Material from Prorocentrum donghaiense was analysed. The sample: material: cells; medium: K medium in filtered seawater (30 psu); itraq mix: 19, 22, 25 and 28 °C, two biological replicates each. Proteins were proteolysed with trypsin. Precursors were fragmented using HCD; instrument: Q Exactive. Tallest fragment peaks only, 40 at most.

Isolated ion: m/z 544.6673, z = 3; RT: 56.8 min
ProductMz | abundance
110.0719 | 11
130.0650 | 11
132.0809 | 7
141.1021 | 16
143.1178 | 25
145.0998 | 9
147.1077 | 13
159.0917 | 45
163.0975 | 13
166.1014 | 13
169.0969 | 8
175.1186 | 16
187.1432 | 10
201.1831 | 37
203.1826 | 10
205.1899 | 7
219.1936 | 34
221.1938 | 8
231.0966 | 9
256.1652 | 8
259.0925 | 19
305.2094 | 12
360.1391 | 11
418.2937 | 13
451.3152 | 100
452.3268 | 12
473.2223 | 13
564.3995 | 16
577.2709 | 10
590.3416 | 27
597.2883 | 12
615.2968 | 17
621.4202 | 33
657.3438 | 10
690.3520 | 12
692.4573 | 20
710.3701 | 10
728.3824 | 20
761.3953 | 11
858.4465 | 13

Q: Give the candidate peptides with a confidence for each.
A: LTEEIAALVAGIK[iTRAQ8plex]
Certainty: confident

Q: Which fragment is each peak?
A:
451.3152  y1
564.3995  y2
621.4202  y3
692.4573  y4
473.2223  b4
657.3438  b6
728.3824  b7
710.3701  b7-H2O
187.1432  a2
256.1652  int(IAA)
360.1391  int(TEE)
305.2094  intact tag

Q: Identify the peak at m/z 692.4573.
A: At m/z 692.4573: y4, corresponding to the last 4 residues (AGIK), charge 1+.

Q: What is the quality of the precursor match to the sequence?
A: That is an error of -0.7 ppm, since the calculated m/z is 544.6677.

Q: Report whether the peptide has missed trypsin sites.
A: None were missed.